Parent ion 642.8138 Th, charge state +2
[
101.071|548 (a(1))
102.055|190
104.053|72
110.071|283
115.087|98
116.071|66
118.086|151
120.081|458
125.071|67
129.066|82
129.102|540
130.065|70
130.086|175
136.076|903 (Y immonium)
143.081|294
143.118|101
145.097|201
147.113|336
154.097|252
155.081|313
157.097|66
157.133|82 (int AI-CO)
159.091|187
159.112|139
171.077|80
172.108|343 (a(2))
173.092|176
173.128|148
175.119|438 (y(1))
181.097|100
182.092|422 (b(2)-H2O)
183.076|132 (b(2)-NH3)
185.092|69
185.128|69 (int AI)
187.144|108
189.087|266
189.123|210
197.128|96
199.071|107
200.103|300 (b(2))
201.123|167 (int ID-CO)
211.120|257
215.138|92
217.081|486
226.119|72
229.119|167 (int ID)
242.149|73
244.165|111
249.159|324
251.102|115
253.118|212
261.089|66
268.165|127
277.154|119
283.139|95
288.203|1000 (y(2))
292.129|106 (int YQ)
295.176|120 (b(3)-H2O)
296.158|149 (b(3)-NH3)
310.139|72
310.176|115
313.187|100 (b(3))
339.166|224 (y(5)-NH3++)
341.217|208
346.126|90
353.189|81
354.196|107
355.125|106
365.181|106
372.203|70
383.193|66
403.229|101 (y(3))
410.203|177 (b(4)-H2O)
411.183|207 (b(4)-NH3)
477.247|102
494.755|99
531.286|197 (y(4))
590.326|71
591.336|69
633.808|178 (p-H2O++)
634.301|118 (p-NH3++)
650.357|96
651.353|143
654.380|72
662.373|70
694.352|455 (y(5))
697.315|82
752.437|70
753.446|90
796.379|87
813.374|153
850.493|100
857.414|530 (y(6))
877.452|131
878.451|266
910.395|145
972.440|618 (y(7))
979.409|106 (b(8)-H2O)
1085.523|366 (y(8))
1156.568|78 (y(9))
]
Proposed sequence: QAIDYYQDLR [confident]
Theoretical neutral mass: 1283.6146 Da; Precursor error: -1.2 ppm; Share of listed intensity explained: 44%; Bonds covered: 9 of 9; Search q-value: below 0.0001; Precursor neutral mass: 1283.613 Da; Residues whose order the peaks leave open: none

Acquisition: The sample is from Drosophila melanogaster. Protease: trypsin. Instrument: Q Exactive; fragmentation: HCD.